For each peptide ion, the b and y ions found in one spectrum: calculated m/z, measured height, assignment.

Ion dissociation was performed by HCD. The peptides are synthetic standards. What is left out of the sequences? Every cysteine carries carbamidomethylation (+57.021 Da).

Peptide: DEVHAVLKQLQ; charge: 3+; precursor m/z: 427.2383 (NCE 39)
147.076(1.000) <y1> / 241.106(0.065) <b4(2+)>
245.077(0.457) <b2> / 260.160(0.229) <y2>
344.145(0.027) <b3> / 388.219(0.072) <y3>
446.748(0.013) <b8(2+)> / 468.785(0.138) <y8(2+)>
481.204(0.491) <b4> / 510.777(0.023) <b9(2+)>
516.314(0.305) <y4> / 552.241(0.622) <b5>
629.398(0.142) <y5> / 651.310(0.323) <b6>
728.466(0.037) <y6> / 764.394(0.110) <b7>
799.504(0.052) <y7> / 892.489(0.013) <b8>
936.562(0.013) <y8>

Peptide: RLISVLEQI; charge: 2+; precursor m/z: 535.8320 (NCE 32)
132.102(0.206) <y1> / 260.160(0.165) <y2>
341.734(0.042) <b6(2+)> / 383.277(0.063) <b3>
389.203(0.020) <y3> / 406.255(0.026) <b7(2+)>
470.309(0.082) <b4> / 569.377(0.808) <b5>
682.461(0.967) <b6> / 811.504(1.000) <b7>
939.562(0.352) <b8>

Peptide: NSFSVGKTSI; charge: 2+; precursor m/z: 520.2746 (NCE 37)
132.102(0.330) <y1> / 202.082(0.852) <b2>
219.134(0.301) <y2> / 320.182(0.164) <y3>
349.151(0.660) <b3> / 436.183(0.055) <b4>
448.277(0.302) <y4> / 505.298(1.000) <y5>
604.366(0.367) <y6> / 691.398(0.639) <y7>
838.467(0.103) <y8>

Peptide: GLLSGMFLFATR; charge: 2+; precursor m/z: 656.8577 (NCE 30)
171.113(0.232) <b2> / 175.119(0.064) <y1>
276.167(0.065) <y2> / 284.197(0.125) <b3>
347.204(0.085) <y3> / 371.229(0.080) <b4>
494.272(0.244) <y4> / 571.805(0.018) <y10(2+)>
607.356(0.224) <y5> / 754.425(0.361) <y6>
885.465(0.161) <y7> / 942.487(0.542) <y8>
1029.519(1.000) <y9> / 1142.603(0.177) <y10>

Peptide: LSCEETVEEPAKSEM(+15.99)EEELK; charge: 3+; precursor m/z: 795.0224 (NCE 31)
147.113(0.420) <y1> / 201.123(0.467) <b2>
260.197(0.319) <y2> / 490.197(0.258) <b4>
518.282(0.250) <y4> / 653.813(0.735) <y11(2+)>
718.335(0.298) <y12(2+)> / 782.856(0.561) <y13(2+)>
832.390(0.354) <y14(2+)> / 882.914(0.701) <y15(2+)>
947.435(1.000) <y16(2+)> / 1010.435(0.205) <y8>
1011.957(0.738) <y17(2+)> / 1091.972(0.533) <y18(2+)>
1135.488(0.783) <y19(2+)> / 1306.620(0.583) <y11>

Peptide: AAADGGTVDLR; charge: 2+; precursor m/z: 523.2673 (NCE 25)
143.081(1.000) <b2> / 175.119(0.171) <y1>
214.119(0.340) <b3> / 288.203(0.294) <y2>
329.146(0.301) <b4> / 386.167(0.080) <b5>
403.230(0.145) <y3> / 416.712(0.093) <y8(2+)>
452.230(0.391) <y9(2+)> / 502.298(0.094) <y4>
603.346(0.187) <y5> / 660.367(0.278) <y6>
717.389(0.708) <y7> / 832.416(0.752) <y8>
903.453(0.536) <y9>

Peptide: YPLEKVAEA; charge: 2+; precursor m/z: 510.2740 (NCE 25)
219.098(0.021) <y2> / 261.123(0.111) <b2>
290.135(0.015) <y3> / 374.207(0.023) <b3>
380.216(0.034) <y7(2+)> / 389.203(0.004) <y4>
401.229(0.006) <b7(2+)> / 428.742(1.000) <y8(2+)>
465.750(0.093) <b8(2+)> / 503.250(0.022) <b4>
517.298(0.043) <y5> / 631.345(0.011) <b5>
646.341(0.112) <y6> / 730.413(0.028) <b6>
759.425(0.271) <y7> / 801.451(0.054) <b7>
856.477(0.140) <y8> / 930.493(0.026) <b8>

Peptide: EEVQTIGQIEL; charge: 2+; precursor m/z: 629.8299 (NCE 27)
132.102(0.657) <y1> / 259.092(0.255) <b2>
261.145(0.463) <y2> / 358.161(0.151) <b3>
374.229(0.305) <y3> / 486.219(0.111) <b4>
559.309(0.281) <y5> / 587.267(0.374) <b5>
700.351(0.499) <b6> / 773.440(0.188) <y7>
885.431(1.000) <b8> / 998.515(0.475) <b9>
1127.558(0.255) <b10>

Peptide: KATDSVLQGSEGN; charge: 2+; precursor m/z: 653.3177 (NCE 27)
133.061(0.548) <y1> / 190.082(0.732) <y2>
200.139(0.043) <b2> / 301.187(0.054) <b3>
319.125(0.250) <y3> / 358.203(0.027) <b7(2+)>
406.157(0.138) <y4> / 416.214(0.123) <b4>
422.232(0.062) <b8(2+)> / 450.743(0.085) <b9(2+)>
463.178(0.642) <y5> / 494.259(0.062) <b10(2+)>
503.246(0.058) <b5> / 558.780(0.064) <b11(2+)>
587.291(0.114) <b12(2+)> / 591.237(0.465) <y6>
602.314(0.644) <b6> / 704.321(0.394) <y7>
715.398(0.719) <b7> / 803.389(0.030) <y8>
843.457(1.000) <b8> / 900.479(0.244) <b9>
987.511(0.357) <b10> / 1116.553(0.580) <b11>
1173.575(0.296) <b12>

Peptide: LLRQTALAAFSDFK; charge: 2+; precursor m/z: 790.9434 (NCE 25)
147.113(0.227) <y1> / 227.175(0.029) <b2>
294.181(0.987) <y2> / 383.277(0.099) <b3>
398.756(0.020) <b7(2+)> / 409.208(0.132) <y3>
434.274(0.057) <b8(2+)> / 469.793(0.064) <b9(2+)>
496.240(0.223) <y4> / 543.327(0.039) <b10(2+)>
586.843(0.026) <b11(2+)> / 612.383(0.024) <b5>
643.309(0.120) <y5> / 644.356(0.172) <b12(2+)>
677.859(0.052) <y12(2+)> / 683.420(0.074) <b6>
714.346(0.159) <y6> / 717.891(0.023) <b13(2+)>
734.401(0.029) <y13(2+)> / 785.383(0.163) <y7>
796.504(0.172) <b7> / 867.541(0.215) <b8>
898.467(0.060) <y8> / 938.578(0.287) <b9>
969.504(0.031) <y9> / 1070.552(0.035) <y10>
1085.647(0.199) <b10> / 1172.679(0.090) <b11>
1198.610(0.084) <y11> / 1287.706(1.000) <b12>
1434.774(0.241) <b13>

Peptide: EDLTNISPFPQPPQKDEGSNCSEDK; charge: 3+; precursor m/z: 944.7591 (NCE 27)
147.113(0.015) <y1> / 245.077(0.119) <b2>
262.140(0.018) <y2> / 358.161(0.077) <b3>
459.209(0.045) <b4> / 478.214(0.025) <y4>
573.251(0.079) <b5> / 686.336(0.126) <b6>
747.312(0.019) <y13(2+)> / 773.368(0.042) <b7>
795.839(0.478) <y14(2+)> / 896.341(0.038) <y8>
908.394(0.359) <y16(2+)> / 981.929(0.105) <y17(2+)>
1025.384(0.037) <y9> / 1030.455(0.563) <y18(2+)>
1073.971(1.000) <y19(2+)> / 1130.513(0.127) <y20(2+)>
1140.411(0.035) <y10> / 1187.534(0.148) <y21(2+)>
1238.058(0.094) <y22(2+)> / 1268.506(0.015) <y11>
1294.600(0.017) <y23(2+)> / 1493.617(0.022) <y13>
1590.670(0.160) <y14> / 1815.781(0.024) <y16>

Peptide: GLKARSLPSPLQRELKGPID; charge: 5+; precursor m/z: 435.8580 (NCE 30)
134.045(0.908) <y1> / 171.113(0.192) <b2>
247.129(0.058) <y2> / 321.695(0.369) <y6(2+)>
344.182(0.131) <y3> / 363.735(0.926) <b7(2+)>
370.245(0.061) <b4> / 401.203(0.117) <y4>
412.261(0.285) <b8(2+)> / 422.579(0.122) <y11(3+)>
455.777(1.000) <b9(2+)> / 511.967(0.082) <b14(3+)>
528.296(0.719) <y9(2+)> / 529.298(0.242) <y5>
584.838(0.461) <y10(2+)> / 611.367(0.136) <b17(3+)>
633.364(0.822) <y11(2+)> / 642.382(0.250) <y6>
726.462(0.246) <b7> / 767.447(0.082) <b14(2+)>